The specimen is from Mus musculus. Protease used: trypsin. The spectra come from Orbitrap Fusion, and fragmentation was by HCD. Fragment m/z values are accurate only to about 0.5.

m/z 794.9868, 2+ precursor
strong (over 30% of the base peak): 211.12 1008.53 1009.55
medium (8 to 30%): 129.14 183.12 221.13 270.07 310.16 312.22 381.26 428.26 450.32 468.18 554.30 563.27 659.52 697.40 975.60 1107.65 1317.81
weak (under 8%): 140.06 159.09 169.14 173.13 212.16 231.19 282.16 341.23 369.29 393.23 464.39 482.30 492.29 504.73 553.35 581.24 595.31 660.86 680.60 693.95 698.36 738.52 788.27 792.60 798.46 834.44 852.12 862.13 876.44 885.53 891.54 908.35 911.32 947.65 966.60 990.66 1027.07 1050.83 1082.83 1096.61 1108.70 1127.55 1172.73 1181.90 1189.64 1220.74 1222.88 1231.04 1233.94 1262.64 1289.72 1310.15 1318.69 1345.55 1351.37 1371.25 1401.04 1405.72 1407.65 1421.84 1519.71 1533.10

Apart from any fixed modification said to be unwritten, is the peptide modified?
No modification to report.

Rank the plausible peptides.
1. ASIPLVPLTPATPIAK (confidence 0.99)

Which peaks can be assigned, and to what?
129.14 (y1-18), 159.09 (b2), 341.23 (a4), 369.29 (b4), 428.26 (y4), 464.39 (b5-18), 482.30 (b5), 504.73 (y10^2), 553.35 (a6), 554.30 (y11^2), 563.27 (b6-18), 581.24 (b6), 659.52 (y13^2), 697.40 (y7), 698.36 (y7+i), 798.46 (y8), 990.66 (y10-18), 1008.53 (y10), 1009.55 (y10+i), 1107.65 (y11), 1108.70 (y11+i), 1220.74 (y12), 1317.81 (y13), 1318.69 (y13+i)

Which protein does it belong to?
Immunoglobulin G-binding protein G (spg, P06654, Streptococcus sp.), residues 370 to 385.

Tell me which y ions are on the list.
y4, y7, y8, y10, y11, y12 and y13.

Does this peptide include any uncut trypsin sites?
No missed cleavages.

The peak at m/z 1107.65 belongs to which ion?
Assignment for m/z 1107.65: y11, i.e. the last 11 residues (VPLTPATPIAK), charge 1+.